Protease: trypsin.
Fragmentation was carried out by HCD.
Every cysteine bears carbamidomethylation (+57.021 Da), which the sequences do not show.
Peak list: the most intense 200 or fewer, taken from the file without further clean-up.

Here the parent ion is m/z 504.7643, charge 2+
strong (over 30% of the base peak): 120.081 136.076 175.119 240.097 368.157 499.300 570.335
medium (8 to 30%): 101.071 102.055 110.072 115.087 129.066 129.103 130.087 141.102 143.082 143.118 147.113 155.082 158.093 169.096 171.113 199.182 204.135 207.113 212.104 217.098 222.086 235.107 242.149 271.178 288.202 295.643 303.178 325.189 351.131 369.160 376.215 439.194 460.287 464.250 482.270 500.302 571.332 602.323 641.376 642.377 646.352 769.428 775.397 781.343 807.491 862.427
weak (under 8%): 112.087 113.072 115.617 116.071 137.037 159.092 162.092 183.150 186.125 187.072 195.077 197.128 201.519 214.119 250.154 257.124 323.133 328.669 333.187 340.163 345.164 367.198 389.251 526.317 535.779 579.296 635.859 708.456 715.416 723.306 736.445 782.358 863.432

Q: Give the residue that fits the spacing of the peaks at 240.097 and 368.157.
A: Observed 128.060, residue mass 128.059, matched to glutamine (Q).

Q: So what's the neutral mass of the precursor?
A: 1007.514 Da, where the mass equals 2 times (m/z − 1.00728).

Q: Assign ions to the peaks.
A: y4 at 499.300, b3 at 368.157, y1 at 175.119, y5 at 570.335, b2 at 240.097, y6 at 641.376, imm Q at 101.071, a2 at 212.104, y4 13C at 500.302, y6 13C at 642.377, int PNL at 325.189, b3-NH3 at 351.131, b4 at 439.194, y1-NH3 at 158.093, b3 13C at 369.160, y4-NH3 at 482.270, y2-NH3 at 271.178, y2 at 288.202, y7 at 769.428, b2-H2O at 222.086, imm R-NH3 at 112.087, a3 at 340.163, y4++ at 250.154

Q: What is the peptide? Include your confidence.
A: [Gln->pyro-Glu]-QQQAAPNLR
Confidence: 0.99

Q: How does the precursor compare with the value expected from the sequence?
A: The calculated m/z is 504.7647, so the error is -0.8 ppm.